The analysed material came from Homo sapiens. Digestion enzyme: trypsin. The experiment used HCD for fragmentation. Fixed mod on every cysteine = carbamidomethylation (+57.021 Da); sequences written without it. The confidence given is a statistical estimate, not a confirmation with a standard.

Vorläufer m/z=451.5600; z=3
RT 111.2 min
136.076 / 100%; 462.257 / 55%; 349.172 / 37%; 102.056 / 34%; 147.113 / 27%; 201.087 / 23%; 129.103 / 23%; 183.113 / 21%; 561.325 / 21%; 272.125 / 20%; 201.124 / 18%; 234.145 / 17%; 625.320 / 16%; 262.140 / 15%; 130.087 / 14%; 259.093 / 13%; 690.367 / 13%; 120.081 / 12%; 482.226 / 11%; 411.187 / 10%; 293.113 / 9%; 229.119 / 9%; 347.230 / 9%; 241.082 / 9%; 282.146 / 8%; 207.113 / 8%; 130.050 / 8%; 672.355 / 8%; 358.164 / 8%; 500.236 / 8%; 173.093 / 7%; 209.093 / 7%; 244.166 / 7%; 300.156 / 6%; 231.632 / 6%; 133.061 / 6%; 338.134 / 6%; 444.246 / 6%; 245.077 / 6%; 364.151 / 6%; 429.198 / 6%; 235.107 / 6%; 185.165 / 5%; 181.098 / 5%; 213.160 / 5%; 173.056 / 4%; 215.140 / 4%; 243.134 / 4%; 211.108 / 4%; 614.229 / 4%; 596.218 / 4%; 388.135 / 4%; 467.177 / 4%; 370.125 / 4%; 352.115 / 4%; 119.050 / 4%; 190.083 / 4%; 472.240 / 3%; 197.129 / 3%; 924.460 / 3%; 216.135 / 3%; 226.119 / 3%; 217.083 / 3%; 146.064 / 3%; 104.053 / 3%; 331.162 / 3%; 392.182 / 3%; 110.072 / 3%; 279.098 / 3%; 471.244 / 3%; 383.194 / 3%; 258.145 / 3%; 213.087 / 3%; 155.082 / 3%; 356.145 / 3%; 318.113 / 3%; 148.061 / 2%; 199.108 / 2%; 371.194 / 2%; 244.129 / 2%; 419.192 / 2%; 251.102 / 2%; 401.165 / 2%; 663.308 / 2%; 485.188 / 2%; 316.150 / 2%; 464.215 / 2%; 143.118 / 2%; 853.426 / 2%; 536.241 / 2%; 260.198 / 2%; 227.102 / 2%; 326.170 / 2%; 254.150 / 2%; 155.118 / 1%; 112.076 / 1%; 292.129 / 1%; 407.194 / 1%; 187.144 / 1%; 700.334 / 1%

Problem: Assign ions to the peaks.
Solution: Imm-Y at 136.076, y4 at 462.257, y3 at 349.172, a1 at 102.056, y1 at 147.113, int(AE) at 201.087, y1-H2O at 129.103, y5 at 561.325, int(AEA) at 272.125, a2 at 201.124, y2 at 262.140, y1-NH3 at 130.087, y6 at 690.367, b5-H2O at 482.226, b4-H2O at 411.187, int(YE) at 293.113, b2 at 229.119, b3-H2O at 282.146, int(AY-CO) at 207.113, y6-H2O at 672.355, b5 at 500.236, int(AE-CO) at 173.093, b3 at 300.156, y4^2 at 231.632, y4-H2O at 444.246, int(EAY) at 364.151, b4 at 429.198, int(AY) at 235.107, int(VL-CO) at 185.165, int(VL) at 213.160, b2-H2O at 211.108, a5 at 472.240, y8 at 924.460, y3-H2O at 331.162, int(YEV) at 392.182, int(VAEA) at 371.194, y2-H2O at 244.129, int(LSD) at 316.150, y7 at 853.426

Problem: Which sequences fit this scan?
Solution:
#1 EVAEAYEVLSDK	99%

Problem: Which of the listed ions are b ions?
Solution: b2, b3, b4 and b5.